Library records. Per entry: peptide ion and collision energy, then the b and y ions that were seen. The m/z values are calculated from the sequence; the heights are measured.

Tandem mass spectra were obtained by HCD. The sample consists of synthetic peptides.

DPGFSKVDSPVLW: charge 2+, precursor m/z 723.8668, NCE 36
205.097 999 y1+
213.087 240 b2+
270.108 350 b3+
318.181 639 y2+
417.177 180 b4+
423.703 10 b8++
467.219 70 b9++
504.209 120 b5+
514.302 40 y4+
515.746 230 b10++
632.304 100 b6+
731.372 280 b7+
846.399 70 b8+
933.431 350 b9+
1129.552 170 b11+
1242.636 20 b12+

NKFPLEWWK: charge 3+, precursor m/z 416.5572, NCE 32
147.113 260 y1+
243.145 290 b2+
260.139 20 y3++
333.192 709 y2+
390.214 999 b3+
429.729 60 y6++
487.266 559 b4+
519.271 420 y3+
600.350 110 b5+
648.314 440 y4+
729.393 20 b6+
761.398 90 y5+
858.451 80 y6+

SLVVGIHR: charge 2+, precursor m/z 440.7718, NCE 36
175.119 460 y1+
201.123 999 b2+
241.645 40 y4++
291.180 60 y5++
300.192 150 b3+
312.178 130 y2+
425.262 80 y3+
482.283 929 y4+
581.352 969 y5+
680.420 589 y6+

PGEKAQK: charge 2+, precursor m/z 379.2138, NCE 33
147.113 340 y1+
155.081 240 b2+
275.171 130 y2+
284.124 240 b3+
330.687 50 y6++
346.208 360 y3+
412.219 160 b4+
474.303 190 y4+
483.256 120 b5+
603.346 140 y5+
611.315 70 b6+
660.367 999 y6+

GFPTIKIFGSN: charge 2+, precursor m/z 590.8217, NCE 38
133.061 999 y1+
205.097 230 b2+
220.093 300 y2+
277.114 130 y3+
424.183 200 y4+
452.768 80 b8++
488.777 180 y9++
537.267 110 y5+
644.377 50 b6+
665.362 240 y6+
757.461 190 b7+
778.446 230 y7+
879.493 200 y8+
976.546 70 y9+

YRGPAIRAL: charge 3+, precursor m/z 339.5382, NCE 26
132.102 60 y1+
160.589 20 b2++
189.100 60 b3++
203.139 20 y2+
236.666 30 y4++
237.627 20 b4++
273.145 40 b5++
320.172 110 b2+
320.711 30 y6++
359.240 589 y3+
377.193 839 b3+
407.738 160 b7++
427.272 280 y8++
443.256 40 b8++
472.324 999 y4+
474.246 10 b4+
543.361 859 y5+
545.283 360 b5+
658.367 20 b6+
697.436 10 y7+